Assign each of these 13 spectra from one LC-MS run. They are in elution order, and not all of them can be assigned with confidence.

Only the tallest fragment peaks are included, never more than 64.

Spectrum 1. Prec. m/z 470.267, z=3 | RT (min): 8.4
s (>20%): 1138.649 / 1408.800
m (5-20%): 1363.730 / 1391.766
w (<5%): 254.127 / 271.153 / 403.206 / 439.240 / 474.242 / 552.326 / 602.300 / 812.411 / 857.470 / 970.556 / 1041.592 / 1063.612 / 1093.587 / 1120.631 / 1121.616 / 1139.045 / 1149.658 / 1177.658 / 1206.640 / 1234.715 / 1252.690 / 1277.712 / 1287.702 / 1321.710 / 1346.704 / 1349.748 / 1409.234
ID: no reliable match

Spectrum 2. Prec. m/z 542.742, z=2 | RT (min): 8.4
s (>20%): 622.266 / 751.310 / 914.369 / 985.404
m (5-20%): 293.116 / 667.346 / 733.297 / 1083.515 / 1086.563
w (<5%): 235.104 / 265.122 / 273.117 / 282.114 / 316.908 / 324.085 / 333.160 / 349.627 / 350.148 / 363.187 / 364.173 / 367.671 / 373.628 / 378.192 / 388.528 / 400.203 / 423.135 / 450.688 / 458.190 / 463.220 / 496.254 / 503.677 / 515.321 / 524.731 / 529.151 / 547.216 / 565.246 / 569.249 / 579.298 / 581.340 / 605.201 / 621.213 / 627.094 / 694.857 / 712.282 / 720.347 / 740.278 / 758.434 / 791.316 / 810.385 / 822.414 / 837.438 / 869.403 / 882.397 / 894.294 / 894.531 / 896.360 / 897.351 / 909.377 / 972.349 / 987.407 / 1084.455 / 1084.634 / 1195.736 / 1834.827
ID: VAYEGSDSEK
Estimated confidence: almost certain
Cleavages seen: 6 of 9; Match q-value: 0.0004
Fragment annotation: 363.187 (y3), 565.246 (y5), 622.266 (y6), 751.310 (y7), 914.369 (y8), 985.404 (y9), 463.220 (b4), 733.297 (y7-H2O), 896.360 (y8-H2O), 897.351 (y8-NH3), 791.316 (b8-H2O)

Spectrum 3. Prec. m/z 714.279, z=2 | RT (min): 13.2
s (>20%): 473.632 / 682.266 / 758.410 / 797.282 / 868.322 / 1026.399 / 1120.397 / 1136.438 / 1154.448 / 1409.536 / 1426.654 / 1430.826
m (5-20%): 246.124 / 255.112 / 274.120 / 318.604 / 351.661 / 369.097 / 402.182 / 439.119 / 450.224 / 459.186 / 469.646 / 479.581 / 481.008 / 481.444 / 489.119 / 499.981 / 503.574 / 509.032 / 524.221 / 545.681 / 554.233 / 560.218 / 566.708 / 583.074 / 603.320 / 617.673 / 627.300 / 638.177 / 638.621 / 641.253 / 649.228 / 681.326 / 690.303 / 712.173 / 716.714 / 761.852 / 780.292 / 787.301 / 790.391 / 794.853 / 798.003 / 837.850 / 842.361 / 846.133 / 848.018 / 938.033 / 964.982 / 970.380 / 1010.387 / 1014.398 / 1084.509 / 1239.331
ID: SWQGTADGGMM(+15.99)DR
Estimated confidence: about even
Runners-up: SWQGTADGGM(+15.99)MDR, about even
Positional isomers that this scan does not fully resolve.
Fragment annotation (first sequence): 682.266 (y6), 797.282 (y7), 868.322 (y8), 1026.399 (y10), 1154.448 (y11), 274.120 (b2), 402.182 (b3), 1136.438 (y11-H2O), 1120.397 (b11-H2O), 246.124 (a2)

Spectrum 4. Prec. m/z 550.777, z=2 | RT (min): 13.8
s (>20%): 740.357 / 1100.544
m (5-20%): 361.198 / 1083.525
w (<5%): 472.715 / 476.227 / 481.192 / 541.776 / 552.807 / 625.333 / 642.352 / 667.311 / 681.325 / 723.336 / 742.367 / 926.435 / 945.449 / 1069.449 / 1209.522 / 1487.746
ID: RPLEEDWR
Estimated confidence: more likely than not
Fragment annotation: 361.198 (y2), 476.227 (y3), 625.333 (b5), 740.357 (b6), 926.435 (b7), 723.336 (b6-NH3), 541.776 (precursor-H2O^2+), 1100.544 (precursor)

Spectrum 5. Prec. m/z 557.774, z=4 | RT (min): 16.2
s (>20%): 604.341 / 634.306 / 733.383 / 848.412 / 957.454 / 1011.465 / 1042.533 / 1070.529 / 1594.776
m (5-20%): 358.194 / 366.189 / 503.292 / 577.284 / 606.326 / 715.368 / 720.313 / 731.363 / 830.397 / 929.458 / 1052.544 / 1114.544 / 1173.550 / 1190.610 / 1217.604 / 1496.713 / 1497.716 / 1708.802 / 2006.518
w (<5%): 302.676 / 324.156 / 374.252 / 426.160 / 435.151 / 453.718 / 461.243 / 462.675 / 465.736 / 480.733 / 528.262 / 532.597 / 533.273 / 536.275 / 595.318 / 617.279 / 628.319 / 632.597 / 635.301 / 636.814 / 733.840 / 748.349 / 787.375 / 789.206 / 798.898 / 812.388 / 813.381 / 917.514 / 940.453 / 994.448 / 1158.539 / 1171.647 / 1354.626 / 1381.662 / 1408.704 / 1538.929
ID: RPEHGGPPELFYDETEARK
Estimated confidence: almost certain
Cleavages seen: 12 of 18; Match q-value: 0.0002
Fragment annotation: 374.252 (y3), 503.292 (y4), 604.341 (y5), 302.676 (y5^2+), 733.383 (y6), 848.412 (y7), 1011.465 (y8), 1158.539 (y9), 1497.716 (y12), 1594.776 (y13), 1708.802 (y15), 577.284 (b5), 634.306 (b6), 731.363 (b7), 366.189 (b7^2+), 957.454 (b9), 1070.529 (b10), 1217.604 (b11), 748.349 (b13^2+), 715.368 (y6-H2O), 358.194 (y6-H2O^2+), 830.397 (y7-H2O), 994.448 (y8-NH3), 617.279 (b6-NH3), 1052.544 (b10-H2O), 929.458 (a9), 1114.544 (precursor^2+), 324.156 (PPE internal)

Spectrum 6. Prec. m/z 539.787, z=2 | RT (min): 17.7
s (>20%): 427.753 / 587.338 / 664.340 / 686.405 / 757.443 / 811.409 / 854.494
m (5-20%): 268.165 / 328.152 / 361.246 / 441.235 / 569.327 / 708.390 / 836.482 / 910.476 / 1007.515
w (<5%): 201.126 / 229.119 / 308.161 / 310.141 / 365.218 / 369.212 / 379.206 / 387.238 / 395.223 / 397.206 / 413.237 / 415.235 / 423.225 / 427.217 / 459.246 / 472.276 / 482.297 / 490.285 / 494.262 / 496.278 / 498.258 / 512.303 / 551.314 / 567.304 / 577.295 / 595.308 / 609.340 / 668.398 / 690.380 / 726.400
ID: not identified

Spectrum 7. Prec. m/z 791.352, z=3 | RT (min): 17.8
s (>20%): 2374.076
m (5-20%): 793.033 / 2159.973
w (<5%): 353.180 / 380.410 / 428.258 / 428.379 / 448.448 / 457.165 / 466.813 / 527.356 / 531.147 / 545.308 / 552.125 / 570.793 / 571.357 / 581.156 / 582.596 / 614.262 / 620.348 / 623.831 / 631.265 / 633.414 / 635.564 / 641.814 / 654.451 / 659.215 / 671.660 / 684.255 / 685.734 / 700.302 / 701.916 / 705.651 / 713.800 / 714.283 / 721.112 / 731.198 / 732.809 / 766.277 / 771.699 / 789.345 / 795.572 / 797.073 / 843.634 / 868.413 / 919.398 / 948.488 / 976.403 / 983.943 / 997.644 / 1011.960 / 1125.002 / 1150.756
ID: unknown

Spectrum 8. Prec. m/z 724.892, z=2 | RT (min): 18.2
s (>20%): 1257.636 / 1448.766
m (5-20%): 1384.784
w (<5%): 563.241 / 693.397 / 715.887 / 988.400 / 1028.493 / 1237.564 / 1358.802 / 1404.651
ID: LRQDLEM(+15.99)VLSTK
Estimated confidence: about even
Fragment annotation: 715.887 (precursor-H2O^2+)

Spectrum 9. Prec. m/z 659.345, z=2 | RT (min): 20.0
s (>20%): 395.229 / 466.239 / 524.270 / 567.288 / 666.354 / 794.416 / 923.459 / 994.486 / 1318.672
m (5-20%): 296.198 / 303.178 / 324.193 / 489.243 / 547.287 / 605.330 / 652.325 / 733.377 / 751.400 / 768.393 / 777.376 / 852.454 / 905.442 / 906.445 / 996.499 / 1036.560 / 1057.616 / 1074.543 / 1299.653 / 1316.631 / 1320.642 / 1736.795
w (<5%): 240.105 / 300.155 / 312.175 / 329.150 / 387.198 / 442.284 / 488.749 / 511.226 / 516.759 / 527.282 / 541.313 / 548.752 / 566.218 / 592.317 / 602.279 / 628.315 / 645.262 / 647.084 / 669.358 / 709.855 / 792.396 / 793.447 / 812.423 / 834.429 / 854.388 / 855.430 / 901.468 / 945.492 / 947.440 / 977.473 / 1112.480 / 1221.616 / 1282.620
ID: (-17.03)-QLVAEQVTYQR
Estimated confidence: almost certain
Cleavages seen: 8 of 10; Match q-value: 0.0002
Fragment annotation: 303.178 (y2), 466.239 (y3), 567.288 (y4), 666.354 (y5), 794.416 (y6), 923.459 (y7), 994.486 (y8), 547.287 (y9^2+), 324.193 (b3), 395.229 (b4), 524.270 (b5), 652.325 (b6), 751.400 (b7), 852.454 (b8), 777.376 (y6-NH3), 905.442 (y7-H2O), 906.445 (y7-NH3), 977.473 (y8-NH3), 488.749 (y8-H2O^2+), 489.243 (y8-NH3^2+), 733.377 (b7-H2O), 834.429 (b8-H2O), 296.198 (a3), 300.155 (VAE internal)

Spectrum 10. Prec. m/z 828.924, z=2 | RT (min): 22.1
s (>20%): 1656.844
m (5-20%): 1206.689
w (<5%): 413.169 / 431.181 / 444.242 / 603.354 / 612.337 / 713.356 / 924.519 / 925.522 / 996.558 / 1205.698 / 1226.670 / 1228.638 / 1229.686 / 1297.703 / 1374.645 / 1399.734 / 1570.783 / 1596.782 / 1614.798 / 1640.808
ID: unidentified

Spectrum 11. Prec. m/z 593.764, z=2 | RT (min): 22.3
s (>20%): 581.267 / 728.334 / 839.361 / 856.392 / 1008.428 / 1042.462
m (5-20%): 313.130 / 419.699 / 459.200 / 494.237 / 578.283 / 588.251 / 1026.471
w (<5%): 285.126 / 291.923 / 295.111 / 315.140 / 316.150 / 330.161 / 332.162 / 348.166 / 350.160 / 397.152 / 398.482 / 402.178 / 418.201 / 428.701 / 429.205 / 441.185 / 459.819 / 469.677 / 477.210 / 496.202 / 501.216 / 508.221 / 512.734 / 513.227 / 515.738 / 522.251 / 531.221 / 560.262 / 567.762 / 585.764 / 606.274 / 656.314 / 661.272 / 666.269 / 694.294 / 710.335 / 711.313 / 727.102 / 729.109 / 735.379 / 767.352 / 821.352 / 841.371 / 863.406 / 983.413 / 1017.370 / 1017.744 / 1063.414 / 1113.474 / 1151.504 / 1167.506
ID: GSWQFSFDGR
Estimated confidence: almost certain
Cleavages seen: 5 of 9; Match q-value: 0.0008
Fragment annotation: 494.237 (y4), 581.267 (y5), 728.334 (y6), 856.392 (y7), 428.701 (y7^2+), 1042.462 (y8), 459.200 (b4), 606.274 (b5), 477.210 (y4-NH3), 710.335 (y6-H2O), 711.313 (y6-NH3), 839.361 (y7-NH3), 419.699 (y7-H2O^2+), 512.734 (y8-H2O^2+), 513.227 (y8-NH3^2+), 313.130 (b3-H2O), 441.185 (b4-H2O), 588.251 (b5-H2O), 402.178 (SWQ internal)

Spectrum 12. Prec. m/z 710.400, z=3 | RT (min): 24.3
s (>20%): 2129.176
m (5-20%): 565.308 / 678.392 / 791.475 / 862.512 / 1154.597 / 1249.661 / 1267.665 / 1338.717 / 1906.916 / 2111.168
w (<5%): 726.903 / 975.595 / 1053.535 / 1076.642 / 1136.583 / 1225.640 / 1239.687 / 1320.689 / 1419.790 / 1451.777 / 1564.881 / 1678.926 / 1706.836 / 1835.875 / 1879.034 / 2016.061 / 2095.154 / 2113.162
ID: LHNKPTFSQTIALLNIYR
Estimated confidence: highly likely
Cleavages seen: 8 of 17; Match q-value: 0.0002
Fragment annotation: 565.308 (y4), 678.392 (y5), 791.475 (y6), 862.512 (y7), 975.595 (y8), 1076.642 (y9), 1879.034 (y16), 1053.535 (b9), 1154.597 (b10), 1267.665 (b11), 1338.717 (b12), 1564.881 (b14), 1678.926 (b15), 1136.583 (b10-H2O), 1249.661 (b11-H2O), 1320.689 (b12-H2O), 1239.687 (a11), 2129.176 (precursor)

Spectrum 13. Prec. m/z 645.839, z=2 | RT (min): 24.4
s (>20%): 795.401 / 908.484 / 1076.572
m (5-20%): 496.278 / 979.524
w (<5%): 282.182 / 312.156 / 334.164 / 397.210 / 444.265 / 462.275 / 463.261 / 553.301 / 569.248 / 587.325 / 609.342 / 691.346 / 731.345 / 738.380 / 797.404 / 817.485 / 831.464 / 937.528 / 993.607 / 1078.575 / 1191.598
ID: VDPALGEFPFAK
Estimated confidence: almost certain
Cleavages seen: 8 of 11; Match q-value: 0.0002
Fragment annotation: 462.275 (y4), 609.342 (y5), 738.380 (y6), 795.401 (y7), 908.484 (y8), 979.524 (y9), 1076.572 (y10), 1191.598 (y11), 312.156 (b3), 496.278 (b5), 553.301 (b6), 282.182 (PAL internal), 397.210 (DPAL internal)

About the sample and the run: Species listed for the study: Caenorhabditis elegans and Homo sapiens. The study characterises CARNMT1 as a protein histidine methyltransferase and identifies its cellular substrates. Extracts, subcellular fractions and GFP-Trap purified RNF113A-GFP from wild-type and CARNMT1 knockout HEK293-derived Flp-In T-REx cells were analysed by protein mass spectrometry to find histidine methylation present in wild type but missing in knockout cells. Acetone-precipitated or gel-excised proteins, reduced/alkylated, trypsin or Lys-C digested, ZipTip C18 cleanup; nanoElute C18 Aurora column, 30 min gradient, timsTOF Pro DDA top 10. Experimental condition: strain: Flp-In T-REx 293 (HEK293-derived). The protease used was trypsin. What were the spectra measured on? timsTOF Pro.